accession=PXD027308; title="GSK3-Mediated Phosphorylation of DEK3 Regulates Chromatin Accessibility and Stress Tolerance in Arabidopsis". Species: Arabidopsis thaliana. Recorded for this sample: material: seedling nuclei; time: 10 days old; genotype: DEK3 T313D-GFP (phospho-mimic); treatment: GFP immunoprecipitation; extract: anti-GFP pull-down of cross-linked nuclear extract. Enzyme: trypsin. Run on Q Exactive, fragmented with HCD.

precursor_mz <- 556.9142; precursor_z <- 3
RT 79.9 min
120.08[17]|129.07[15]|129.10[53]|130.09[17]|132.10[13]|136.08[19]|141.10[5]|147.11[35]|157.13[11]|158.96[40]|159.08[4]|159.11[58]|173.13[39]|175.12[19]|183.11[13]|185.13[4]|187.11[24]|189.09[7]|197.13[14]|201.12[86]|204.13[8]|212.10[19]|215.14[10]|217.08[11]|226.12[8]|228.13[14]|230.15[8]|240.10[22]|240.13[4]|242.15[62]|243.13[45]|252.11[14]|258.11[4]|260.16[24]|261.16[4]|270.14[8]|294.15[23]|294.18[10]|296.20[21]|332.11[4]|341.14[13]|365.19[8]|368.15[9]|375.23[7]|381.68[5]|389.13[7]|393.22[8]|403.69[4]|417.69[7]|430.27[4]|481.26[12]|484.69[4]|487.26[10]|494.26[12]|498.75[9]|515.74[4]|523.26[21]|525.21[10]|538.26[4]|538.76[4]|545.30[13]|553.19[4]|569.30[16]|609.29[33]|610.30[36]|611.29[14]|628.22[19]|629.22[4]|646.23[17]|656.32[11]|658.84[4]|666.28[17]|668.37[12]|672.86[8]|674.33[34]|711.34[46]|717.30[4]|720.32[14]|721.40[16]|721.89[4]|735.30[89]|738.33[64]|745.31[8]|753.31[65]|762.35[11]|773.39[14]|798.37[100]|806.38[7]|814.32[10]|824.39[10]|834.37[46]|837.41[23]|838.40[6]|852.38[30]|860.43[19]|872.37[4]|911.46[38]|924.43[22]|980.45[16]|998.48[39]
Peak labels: 147.11 = y1, 294.15 = y2, 393.22 = y3, 494.26 = y4, 609.29 = y5, 738.33 = y6, 837.41 = y7, 924.43 = y8, 258.11 = b2, 646.23 = b6, 745.31 = b7, 129.10 = y1-18, 130.09 = y1-17, 230.15 = y2-64, 545.30 = y5-64, 674.33 = y6-64, 720.32 = y6-18, 860.43 = y8-64, 240.10 = b2-18, 341.14 = b3-18, 628.22 = b6-18, 814.32 = b8-18
Putative peptide: EQTDDGVSVEDTVM[Oxidation]K, 99%
Modifications: oxidation on M14 | Theoretical neutral mass: 1667.7196 Da | Precursor mass error: +0.7 ppm | Matched intensity: 24% | Backbone bonds with an ion: 10 of 14 | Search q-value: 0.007 | Observed mass: 1667.721 Da | Order not shown by the fragments: E1-Q2, T3-G6